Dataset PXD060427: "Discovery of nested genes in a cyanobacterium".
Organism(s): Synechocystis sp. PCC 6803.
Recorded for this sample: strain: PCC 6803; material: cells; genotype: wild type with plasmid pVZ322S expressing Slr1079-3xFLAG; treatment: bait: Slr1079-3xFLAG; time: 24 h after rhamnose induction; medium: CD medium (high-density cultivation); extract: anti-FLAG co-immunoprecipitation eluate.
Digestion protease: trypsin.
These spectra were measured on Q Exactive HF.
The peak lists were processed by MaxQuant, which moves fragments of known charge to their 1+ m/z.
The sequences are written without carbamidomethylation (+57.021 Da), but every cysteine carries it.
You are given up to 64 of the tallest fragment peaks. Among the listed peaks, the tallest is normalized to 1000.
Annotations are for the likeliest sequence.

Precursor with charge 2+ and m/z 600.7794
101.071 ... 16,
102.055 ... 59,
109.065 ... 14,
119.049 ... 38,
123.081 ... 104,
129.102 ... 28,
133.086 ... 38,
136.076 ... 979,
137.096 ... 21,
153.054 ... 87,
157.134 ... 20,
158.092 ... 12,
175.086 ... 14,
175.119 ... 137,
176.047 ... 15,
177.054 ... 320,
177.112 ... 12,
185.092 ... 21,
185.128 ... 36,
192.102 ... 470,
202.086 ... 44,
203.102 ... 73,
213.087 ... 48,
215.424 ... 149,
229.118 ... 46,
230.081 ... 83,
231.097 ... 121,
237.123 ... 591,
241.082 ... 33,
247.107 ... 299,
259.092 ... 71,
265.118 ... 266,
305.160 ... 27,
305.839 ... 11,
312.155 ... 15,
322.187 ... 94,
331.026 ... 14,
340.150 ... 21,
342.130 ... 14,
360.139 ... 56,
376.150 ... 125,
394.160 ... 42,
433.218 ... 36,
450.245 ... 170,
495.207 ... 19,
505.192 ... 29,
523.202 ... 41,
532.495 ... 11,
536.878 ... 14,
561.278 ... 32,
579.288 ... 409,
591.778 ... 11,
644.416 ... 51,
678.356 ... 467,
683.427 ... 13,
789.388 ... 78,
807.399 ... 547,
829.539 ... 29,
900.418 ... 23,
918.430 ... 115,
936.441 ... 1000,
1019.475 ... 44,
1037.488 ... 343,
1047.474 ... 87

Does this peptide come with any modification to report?
The answer is no.

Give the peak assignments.
y1 +R = 175.119, y2 +F = 322.187, y3 +Q = 450.245, y4 +E = 579.288, y5 +V = 678.356, y6 +E = 807.399, y7 +E = 936.441, y8 +T = 1037.488, b2 +YT = 265.118, b3 +E = 394.160, b4 +E = 523.202, y1-NH3 = 158.092, y2-NH3 = 305.160, y3-NH3 = 433.218, y4-H2O = 561.278, y6-H2O = 789.388, y7-H2O = 918.430, y8-H2O = 1019.475, b2-H2O = 247.107, b3-H2O = 376.150, b4-H2O = 505.192, a2 = 237.123, a4 = 495.207, precursor-H2O(2+) = 591.778, internal-TE-CO = 203.102, internal-TE-H2O = 213.087, internal-EV = 229.118, internal-TE = 231.097, internal-EE-H2O = 241.082, internal-EE = 259.092, internal-TEE-H2O = 342.130, internal-TEE = 360.139, imm Q = 101.071, imm E = 102.055, imm Y = 136.076

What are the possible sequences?
- YTEEVEQFR | confident, 99%

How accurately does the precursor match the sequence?
A theoretical m/z of 600.7802 puts the error at -1.3 ppm.

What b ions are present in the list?
b2, b3 and b4.

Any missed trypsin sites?
No missed cleavages.

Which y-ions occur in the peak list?
y1, y2, y3, y4, y5, y6, y7 and y8.